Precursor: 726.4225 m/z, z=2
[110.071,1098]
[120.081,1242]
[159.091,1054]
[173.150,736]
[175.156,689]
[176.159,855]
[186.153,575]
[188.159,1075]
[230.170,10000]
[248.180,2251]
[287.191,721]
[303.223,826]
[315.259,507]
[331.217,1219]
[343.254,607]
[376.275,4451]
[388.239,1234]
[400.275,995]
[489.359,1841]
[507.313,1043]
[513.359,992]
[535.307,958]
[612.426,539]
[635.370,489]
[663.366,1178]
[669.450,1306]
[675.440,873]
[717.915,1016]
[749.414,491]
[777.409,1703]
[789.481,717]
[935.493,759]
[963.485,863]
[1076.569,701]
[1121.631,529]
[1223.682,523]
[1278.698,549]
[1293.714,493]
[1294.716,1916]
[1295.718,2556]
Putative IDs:
1. [TMT6plex]-TGFQNWLK[TMT6plex] | 0.99
Modified residues: a TMT 6/10/11-plex tag on the N-terminus and a TMT 6/10/11-plex tag on K8; Formula: C63[13C]8H108N14[15N]2O16; Calculated monoisotopic mass: 1450.8338 Da; Explained intensity: 64%; From protein: Transgelin (TAGLN, A0A669BAB9); Location: 56-63; Species: Oreochromis niloticus; Measured neutral mass: 1450.830 Da; Stretches of unproven order: none
Annotated peaks: 120.081: imm F | 159.091: imm W | 230.170: cleaved tag | 303.223: a_1 | 331.217: b_1 | 376.275: y_1 | 388.239: b_2 | 489.359: y_2 | 507.313: a_3 | 535.307: b_3 | 635.370: a_4 | 663.366: b_4 | 675.440: y_3 | 717.915: prec-NH3++ | 749.414: a_5 | 777.409: b_5 | 789.481: y_4 | 935.493: a_6 | 963.485: b_6 | 1076.569: b_7 | 1121.631: y_7

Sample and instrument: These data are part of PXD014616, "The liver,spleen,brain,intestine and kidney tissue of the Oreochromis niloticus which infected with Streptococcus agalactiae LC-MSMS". The analysed material came from Oreochromis niloticus niloticus. Sample conditions: fraction: 10. Proteolysis: trypsin. Instrument: Q Exactive; fragmentation: HCD.